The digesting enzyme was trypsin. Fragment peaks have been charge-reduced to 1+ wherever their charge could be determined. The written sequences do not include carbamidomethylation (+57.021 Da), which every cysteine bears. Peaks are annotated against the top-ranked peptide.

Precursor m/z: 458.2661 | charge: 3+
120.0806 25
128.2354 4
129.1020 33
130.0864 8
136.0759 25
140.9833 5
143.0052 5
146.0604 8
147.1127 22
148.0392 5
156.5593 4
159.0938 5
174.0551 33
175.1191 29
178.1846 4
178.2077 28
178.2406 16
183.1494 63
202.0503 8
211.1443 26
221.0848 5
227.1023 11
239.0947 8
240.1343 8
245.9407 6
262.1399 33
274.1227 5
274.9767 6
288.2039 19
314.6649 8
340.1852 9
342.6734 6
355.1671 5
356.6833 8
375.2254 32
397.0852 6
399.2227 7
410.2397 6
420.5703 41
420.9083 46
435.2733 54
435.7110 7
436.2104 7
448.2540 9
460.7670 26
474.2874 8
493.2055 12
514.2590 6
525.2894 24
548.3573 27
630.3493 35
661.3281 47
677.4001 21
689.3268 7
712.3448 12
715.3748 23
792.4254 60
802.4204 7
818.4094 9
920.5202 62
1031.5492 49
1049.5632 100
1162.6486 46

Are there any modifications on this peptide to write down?
None.

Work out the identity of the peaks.
175.1191 -> y1 +R | 288.2039 -> y2 +L | 435.2733 -> y3 +F | 548.3573 -> y4 +I | 677.4001 -> y5 +E | 792.4254 -> y6 +D | 920.5202 -> y7 +K | 460.7670 -> y7(2+) | 1049.5632 -> y8 +E | 525.2894 -> y8(2+) | 1162.6486 -> y9 +I | 630.3493 -> y10(2+) +P | 420.5703 -> y10(3+) | 211.1443 -> b2 +IP | 1031.5492 -> y8-H2O | 340.1852 -> b6-NH3(2+) | 183.1494 -> a2 | 120.0806 -> Imm-F | 420.9083 -> y10(3+) 13C

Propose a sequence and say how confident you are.
IPIEKDEIFLR (0.99)